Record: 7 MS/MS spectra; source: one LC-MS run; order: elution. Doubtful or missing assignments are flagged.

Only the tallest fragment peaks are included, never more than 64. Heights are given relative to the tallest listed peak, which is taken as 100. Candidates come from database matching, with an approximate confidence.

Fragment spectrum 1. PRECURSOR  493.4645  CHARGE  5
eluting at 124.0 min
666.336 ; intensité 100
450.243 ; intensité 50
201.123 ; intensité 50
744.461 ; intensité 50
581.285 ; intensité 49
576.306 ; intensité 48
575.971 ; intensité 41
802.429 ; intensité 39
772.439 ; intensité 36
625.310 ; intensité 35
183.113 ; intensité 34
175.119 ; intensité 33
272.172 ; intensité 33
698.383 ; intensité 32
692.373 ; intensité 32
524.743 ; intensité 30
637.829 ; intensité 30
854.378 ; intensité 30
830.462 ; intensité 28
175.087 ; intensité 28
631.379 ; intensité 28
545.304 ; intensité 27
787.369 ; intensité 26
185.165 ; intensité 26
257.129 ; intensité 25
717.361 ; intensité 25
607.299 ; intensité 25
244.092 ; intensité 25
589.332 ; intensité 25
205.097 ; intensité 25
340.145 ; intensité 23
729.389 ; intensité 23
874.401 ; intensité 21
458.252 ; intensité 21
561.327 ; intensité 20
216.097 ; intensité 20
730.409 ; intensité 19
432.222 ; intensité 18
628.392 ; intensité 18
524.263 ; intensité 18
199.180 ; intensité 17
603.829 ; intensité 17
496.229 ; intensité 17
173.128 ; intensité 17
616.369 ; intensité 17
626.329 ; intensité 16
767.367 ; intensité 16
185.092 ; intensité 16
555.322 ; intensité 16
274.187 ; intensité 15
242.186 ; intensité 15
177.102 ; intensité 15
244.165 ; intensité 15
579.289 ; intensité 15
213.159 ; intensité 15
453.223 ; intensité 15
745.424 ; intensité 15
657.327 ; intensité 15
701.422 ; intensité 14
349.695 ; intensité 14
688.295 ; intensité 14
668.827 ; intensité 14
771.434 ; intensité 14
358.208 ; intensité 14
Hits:
1. MAHLATIGAHHVN[+0.9840]GVAALHSDLVK [65%]
Observed mass: 2462.286 Da
Fragment annotation: 175.09: a2; 340.15: b3; 349.70: y6^2+; 453.22: b4; 524.26: b5; 555.32: y11^2+; 561.33: y5; 575.97: y17^3+; 576.31: y17^3+ M+1; 603.83: y12-18^2+; 607.30: b6-18; 625.31: b6; 668.83: b13-18^2+; 698.38: y6

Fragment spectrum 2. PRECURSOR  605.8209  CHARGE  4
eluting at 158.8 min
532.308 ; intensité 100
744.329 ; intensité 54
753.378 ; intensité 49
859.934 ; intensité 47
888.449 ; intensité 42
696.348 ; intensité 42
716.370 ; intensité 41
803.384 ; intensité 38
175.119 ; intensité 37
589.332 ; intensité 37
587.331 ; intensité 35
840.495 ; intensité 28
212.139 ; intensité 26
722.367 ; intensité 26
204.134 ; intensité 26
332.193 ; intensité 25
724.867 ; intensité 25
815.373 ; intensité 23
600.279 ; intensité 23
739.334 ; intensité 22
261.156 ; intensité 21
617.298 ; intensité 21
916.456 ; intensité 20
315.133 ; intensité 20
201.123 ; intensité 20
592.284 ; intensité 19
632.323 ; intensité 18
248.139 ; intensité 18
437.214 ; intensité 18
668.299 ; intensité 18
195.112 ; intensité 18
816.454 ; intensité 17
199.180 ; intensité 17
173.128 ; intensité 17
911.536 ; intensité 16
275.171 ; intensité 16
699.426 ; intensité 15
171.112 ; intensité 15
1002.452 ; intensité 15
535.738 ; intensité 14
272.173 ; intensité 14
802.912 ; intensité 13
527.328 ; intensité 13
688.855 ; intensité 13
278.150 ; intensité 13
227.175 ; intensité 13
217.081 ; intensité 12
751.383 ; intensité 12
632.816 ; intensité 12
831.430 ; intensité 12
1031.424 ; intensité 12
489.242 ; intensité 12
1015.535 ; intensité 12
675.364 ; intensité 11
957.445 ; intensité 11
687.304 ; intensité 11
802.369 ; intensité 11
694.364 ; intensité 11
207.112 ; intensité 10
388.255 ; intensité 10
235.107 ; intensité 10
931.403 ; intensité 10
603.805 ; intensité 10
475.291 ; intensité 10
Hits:
1. [+57.0215]-AFSQHLLNTHGIEVGGGLGSLAGK [30%]
2. AFSQHLLNTH[+57.0215]GIEVGGGLGSLAGK [20%]
3. AFSQH[+57.0215]LLNTHGIEVGGGLGSLAGK [20%]
The peaks do not settle the modification site.
Observed mass: 2419.254 Da
Fragment annotation, taking the likeliest candidate: 204.13: y2; 248.14: a2; 275.17: y3; 388.26: y4; 437.21: int. HGIE; 475.29: y5; 532.31: y6; 603.81: b10^2+; 688.86: b12^2+; 753.38: b13^2+; 802.91: b14^2+; 816.45: y10; 831.43: b15^2+; 859.93: b16^2+; 888.45: b17^2+

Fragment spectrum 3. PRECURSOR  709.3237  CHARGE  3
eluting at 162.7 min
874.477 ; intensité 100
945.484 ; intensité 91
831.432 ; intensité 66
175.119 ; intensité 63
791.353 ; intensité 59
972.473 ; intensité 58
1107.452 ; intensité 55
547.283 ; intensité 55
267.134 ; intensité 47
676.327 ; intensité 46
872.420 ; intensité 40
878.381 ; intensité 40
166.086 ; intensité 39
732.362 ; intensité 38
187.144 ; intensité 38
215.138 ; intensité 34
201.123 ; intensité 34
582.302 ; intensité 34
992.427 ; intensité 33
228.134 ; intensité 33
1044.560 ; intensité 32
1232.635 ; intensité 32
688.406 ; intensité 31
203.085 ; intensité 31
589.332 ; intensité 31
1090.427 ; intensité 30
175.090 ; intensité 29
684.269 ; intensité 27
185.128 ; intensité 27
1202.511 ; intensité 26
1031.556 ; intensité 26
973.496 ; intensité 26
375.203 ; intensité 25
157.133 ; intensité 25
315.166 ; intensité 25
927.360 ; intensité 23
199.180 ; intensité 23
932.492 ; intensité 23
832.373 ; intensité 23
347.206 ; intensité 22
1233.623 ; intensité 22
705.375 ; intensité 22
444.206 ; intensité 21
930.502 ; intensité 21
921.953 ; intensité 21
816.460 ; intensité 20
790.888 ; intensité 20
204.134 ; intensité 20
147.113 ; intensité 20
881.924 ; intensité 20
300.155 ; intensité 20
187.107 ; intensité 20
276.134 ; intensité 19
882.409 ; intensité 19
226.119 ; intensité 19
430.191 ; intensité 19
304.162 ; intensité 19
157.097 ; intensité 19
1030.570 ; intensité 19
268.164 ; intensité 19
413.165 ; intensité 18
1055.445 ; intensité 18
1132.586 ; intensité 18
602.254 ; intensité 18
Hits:
1. AMAQSMLTALDNSDEGSVER selected as M+1 [90%]
Observed mass: 2124.949 Da (M+1 peak); Residues whose order the peaks leave open: A1-M2, A3-L10, G16-V18
Fragment annotation: 175.09: a2; 175.12: y1; 203.09: b2; 300.16: int. ALD; 304.16: y2; 430.19: int. LDNS; 547.28: y5; 676.33: y6; 791.35: y7; 878.38: y8; 992.43: y9; 1090.43: y10-17; 1107.45: y10

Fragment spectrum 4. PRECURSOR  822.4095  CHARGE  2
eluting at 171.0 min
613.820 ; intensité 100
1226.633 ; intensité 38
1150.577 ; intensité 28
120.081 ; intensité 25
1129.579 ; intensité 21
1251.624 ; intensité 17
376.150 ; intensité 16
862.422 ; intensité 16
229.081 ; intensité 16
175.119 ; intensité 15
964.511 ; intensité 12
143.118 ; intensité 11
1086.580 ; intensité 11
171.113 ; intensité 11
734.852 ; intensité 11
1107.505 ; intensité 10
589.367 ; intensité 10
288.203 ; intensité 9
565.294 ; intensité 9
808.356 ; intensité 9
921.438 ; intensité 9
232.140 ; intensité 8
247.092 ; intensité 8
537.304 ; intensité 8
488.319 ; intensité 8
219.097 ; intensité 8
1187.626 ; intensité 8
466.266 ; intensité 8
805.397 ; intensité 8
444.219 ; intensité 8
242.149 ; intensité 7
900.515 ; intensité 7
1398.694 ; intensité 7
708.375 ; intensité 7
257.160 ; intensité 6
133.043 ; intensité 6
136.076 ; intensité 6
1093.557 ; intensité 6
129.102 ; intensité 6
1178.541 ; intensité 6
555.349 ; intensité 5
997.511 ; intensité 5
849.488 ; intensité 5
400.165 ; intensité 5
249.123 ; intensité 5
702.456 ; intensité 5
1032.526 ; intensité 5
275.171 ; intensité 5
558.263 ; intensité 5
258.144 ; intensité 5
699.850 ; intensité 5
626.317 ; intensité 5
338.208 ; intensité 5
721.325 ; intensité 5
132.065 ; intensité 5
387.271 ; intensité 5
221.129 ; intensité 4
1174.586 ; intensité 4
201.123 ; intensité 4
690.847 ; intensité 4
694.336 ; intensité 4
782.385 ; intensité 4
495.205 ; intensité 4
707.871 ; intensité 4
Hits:
1. GLSC[+57.0215]PPGLGPFTMGPR [90%]
Observed mass: 1642.804 Da; Residues whose order the peaks leave open: G1-L2, G7-L8, P10-P15
Fragment annotation: 120.08: F immonium; 133.04: C(cam) immonium; 143.12: a2; 171.11: b2; 175.12: y1; 201.12: int. LS; 221.13: int. FT-28; 249.12: int. FT; 258.14: b3; 400.17: b4-18; 565.29: y11^2+; 613.82: y12^2+; 782.39: b8; 805.40: y7; 862.42: y8; 1032.53: y10; 1129.58: y11; 1226.63: y12

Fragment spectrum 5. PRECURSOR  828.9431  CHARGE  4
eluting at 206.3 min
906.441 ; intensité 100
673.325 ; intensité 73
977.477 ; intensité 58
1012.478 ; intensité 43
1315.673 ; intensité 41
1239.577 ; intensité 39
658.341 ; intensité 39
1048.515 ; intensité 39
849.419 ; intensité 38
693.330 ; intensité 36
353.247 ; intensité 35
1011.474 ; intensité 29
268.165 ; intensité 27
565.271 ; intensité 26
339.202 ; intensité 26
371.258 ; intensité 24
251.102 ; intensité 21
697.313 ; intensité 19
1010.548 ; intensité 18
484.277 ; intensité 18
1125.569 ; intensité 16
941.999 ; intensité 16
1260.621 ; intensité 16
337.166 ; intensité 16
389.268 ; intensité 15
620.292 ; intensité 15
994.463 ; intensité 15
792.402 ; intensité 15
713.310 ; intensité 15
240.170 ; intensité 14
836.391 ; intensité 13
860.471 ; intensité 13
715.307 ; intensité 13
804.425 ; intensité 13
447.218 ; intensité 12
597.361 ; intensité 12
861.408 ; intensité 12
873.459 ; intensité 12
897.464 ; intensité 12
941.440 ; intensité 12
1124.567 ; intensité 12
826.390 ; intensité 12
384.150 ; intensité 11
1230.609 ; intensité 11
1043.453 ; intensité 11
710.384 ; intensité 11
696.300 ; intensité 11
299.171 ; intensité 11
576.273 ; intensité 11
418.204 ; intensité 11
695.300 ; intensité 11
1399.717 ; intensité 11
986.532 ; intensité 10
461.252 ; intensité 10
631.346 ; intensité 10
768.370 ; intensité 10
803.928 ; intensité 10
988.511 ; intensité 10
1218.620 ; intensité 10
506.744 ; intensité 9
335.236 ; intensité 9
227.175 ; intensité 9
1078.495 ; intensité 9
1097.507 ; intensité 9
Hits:
1. LVEAALGDQIKPDQAGLYLPGLAAGGVQFQDR selected as M+2 [99%]
Observed mass: 3311.743 Da (M+2 peak); Residues whose order the peaks leave open: L1-A5, G7-Q9, K11-G16, G21-L22, Q30-R32
Fragment annotation: 268.17: int. LPG; 339.20: int. PGLA; 418.20: y3; 484.28: b5; 565.27: y4; 597.36: b6; 658.34: y13^2+; 693.33: y5; 792.40: y6; 803.93: b16^2+; 804.43: b16^2+ M+1; 849.42: y7; 860.47: b17^2+; 897.46: b9; 906.44: y8; 942.00: b18^2+; 977.48: y9; 1010.55: b10; 1048.52: y10; 1218.62: y12; 1315.67: y13

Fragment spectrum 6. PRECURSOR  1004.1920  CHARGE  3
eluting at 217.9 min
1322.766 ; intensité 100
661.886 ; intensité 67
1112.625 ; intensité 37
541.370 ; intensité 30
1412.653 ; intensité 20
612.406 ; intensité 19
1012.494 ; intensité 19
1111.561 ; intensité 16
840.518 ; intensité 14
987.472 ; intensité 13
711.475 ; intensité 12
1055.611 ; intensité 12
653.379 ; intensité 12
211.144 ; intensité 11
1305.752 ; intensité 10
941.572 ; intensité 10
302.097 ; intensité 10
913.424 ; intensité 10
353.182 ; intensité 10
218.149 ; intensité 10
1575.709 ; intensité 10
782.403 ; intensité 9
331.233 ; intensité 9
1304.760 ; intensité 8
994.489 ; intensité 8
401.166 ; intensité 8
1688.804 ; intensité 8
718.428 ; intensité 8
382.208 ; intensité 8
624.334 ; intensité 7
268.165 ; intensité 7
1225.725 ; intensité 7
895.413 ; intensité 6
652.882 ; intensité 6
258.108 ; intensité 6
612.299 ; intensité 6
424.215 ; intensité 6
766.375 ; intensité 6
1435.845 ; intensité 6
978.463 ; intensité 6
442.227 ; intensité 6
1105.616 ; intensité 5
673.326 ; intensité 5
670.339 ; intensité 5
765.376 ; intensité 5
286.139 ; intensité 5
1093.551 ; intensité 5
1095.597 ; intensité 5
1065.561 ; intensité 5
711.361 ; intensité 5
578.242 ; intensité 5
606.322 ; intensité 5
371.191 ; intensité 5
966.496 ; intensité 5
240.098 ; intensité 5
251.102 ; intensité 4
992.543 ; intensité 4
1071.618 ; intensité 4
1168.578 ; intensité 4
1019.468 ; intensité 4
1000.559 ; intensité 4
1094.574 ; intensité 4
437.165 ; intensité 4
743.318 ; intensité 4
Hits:
1. EQLAS[+27.9949]LGGEVVGEDYLPLGNTEVAPIIAK [80%]
Observed mass: 3009.554 Da
Fragment annotation: 211.14: int. LP; 218.15: y2; 240.10: b2-18; 258.11: b2; 268.17: int. PLG; 286.14: int. S[+27.9949]LG; 302.10: int. GED; 331.23: y3; 353.18: b3-18; 371.19: b3; 382.21: int. PLGN; 401.17: int. VGED; 424.22: b4-18; 442.23: b4; 541.37: y5; 612.30: int. PLGNTE; 612.41: y6; 652.88: y13-18^2+; 653.38: y13-17^2+; 661.89: y13^2+; 670.34: b6; 711.48: y7; 718.43: y14^2+; 766.38: b8-18; 840.52: y8; 895.41: b9-18; 913.42: b9; 941.57: y9; 994.49: b10-18; 1012.49: b10; 1055.61: y10; 1093.55: b11-18; 1095.60: y11-17; 1111.56: b11; 1112.63: y11; 1168.58: b12; 1304.76: y13-18; 1305.75: y13-18 M+1; 1322.77: y13; 1412.65: b14; 1435.85: y14; 1575.71: b15; 1688.80: b16

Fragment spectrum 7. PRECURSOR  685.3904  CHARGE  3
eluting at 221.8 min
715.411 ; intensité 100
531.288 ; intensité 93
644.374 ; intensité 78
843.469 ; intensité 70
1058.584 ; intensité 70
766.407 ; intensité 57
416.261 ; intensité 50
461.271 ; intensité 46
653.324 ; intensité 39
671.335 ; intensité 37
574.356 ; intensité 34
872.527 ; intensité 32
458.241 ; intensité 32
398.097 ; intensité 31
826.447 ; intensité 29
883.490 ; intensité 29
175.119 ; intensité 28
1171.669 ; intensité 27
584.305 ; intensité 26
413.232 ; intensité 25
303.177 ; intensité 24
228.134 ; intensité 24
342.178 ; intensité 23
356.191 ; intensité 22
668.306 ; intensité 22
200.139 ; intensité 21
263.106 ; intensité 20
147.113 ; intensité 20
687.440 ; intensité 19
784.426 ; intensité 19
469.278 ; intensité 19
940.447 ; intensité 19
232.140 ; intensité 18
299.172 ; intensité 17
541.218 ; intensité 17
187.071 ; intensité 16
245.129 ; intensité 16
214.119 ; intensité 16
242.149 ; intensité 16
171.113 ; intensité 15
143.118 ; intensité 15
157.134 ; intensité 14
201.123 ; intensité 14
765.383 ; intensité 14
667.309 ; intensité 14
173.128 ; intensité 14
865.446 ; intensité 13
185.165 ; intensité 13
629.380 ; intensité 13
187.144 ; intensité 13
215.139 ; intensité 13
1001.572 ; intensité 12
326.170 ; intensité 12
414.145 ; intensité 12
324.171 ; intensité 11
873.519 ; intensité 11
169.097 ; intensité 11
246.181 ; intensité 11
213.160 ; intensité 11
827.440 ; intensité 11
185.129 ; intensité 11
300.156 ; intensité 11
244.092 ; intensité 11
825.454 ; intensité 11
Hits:
1. [+57.0215]-VAAGLDSLVLGEGQILSQVK [70%]
Observed mass: 2053.149 Da
Fragment annotation: 147.11: y1; 200.14: a2; 228.13: b2; 242.15: int. AGL; 244.09: int. GEG; 246.18: y2; 299.17: b3; 300.16: int. LGE; 356.19: b4; 461.27: y4; 469.28: b5; 574.36: y5; 584.31: b6; 653.32: b7-18; 671.34: b7; 687.44: y6; 766.41: b8-18; 784.43: b8; 872.53: y8; 883.49: b9; 1001.57: y9; 1058.58: y10; 1171.67: y11

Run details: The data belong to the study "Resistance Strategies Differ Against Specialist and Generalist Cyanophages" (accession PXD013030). The study examines how naturally resistant marine Synechococcus cyanobacteria resist infection by specialist and generalist cyanophages, and whether resistance acts outside the cell (blocking entry) or inside it (arrest during infection). Proteomics was run on cyanobacterial cultures infected with cyanophages, plus an uninfected culture. Sample conditions: organism: Synechococcus; treatment: cyanophage infection. Protease used: trypsin. MS instrument: Q Exactive | fragmentation: HCD.